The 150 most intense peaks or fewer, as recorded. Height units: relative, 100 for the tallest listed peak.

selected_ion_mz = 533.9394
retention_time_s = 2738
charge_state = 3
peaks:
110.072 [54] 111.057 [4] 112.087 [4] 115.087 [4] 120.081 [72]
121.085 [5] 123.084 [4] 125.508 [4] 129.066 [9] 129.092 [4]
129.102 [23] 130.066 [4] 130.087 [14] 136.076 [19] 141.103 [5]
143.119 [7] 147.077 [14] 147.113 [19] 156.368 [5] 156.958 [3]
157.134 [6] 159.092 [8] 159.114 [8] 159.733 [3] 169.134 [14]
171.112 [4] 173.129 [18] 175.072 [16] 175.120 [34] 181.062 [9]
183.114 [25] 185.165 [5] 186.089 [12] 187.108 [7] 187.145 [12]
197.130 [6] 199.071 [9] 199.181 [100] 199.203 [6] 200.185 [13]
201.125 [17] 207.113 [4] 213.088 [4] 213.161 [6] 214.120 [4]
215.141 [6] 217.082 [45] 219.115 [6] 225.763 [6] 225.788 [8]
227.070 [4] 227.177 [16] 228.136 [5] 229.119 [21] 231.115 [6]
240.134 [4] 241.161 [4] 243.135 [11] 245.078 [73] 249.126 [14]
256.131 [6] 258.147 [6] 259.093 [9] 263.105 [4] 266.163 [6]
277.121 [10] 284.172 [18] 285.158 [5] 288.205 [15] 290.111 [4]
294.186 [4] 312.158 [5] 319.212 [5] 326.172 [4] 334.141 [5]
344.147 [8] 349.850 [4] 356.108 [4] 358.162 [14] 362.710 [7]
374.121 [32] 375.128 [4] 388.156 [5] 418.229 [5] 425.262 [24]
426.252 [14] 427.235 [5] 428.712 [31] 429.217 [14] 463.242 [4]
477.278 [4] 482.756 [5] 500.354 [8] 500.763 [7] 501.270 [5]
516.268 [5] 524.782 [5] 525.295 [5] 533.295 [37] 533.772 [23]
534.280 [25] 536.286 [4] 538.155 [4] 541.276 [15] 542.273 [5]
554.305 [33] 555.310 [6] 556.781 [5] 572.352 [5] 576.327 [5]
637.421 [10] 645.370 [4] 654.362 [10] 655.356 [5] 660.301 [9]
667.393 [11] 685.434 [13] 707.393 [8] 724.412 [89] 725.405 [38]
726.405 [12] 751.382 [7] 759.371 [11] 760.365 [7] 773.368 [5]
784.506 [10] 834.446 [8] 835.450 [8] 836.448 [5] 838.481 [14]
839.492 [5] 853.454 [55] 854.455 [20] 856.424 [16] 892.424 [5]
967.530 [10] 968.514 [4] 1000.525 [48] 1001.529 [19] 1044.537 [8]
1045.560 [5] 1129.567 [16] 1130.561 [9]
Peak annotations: 110.072: imm H, 112.087: imm R-NH3, 120.081: imm F, 121.085: imm F M+1, 175.120: y1, 199.181: a2, 200.185: a2 M+1, 227.177: b2, 288.205: y2, 334.141: FEG internal, 356.108: DEE-H2O internal, 358.162: IDE internal, 362.710: y6 2+, 374.121: DEE internal, 375.128: DEE internal M+1, 418.229: y7-H2O 2+, 425.262: y3, 427.235: y7 2+, 500.763: y8 2+, 554.305: y4, 555.310: y4 M+1, 556.781: y9-NH3 2+, 667.393: y5, 707.393: y6-NH3, 724.412: y6, 853.454: y7, 854.455: y7 M+1, 1000.525: y8, 1001.529: y8 M+1, 1129.567: y9, 1130.561: y9 M+1
Best candidate: LIDEEFEGIEHLR, probability 0.99
Molecular formula: C71H110N18O24
Monoisotopic mass: 1598.7940 Da
Mass error: +1.5 ppm
Explained intensity: 40%
Cleavages seen: 10 of 12
Observed mass: 1598.796 Da
Order not fixed by the main ion series: D3-E4

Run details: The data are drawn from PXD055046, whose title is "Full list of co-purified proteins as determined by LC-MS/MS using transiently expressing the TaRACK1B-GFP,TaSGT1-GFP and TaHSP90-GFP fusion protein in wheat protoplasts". The material is from Triticum aestivum. The protease used was trypsin. Fragmentation | HCD.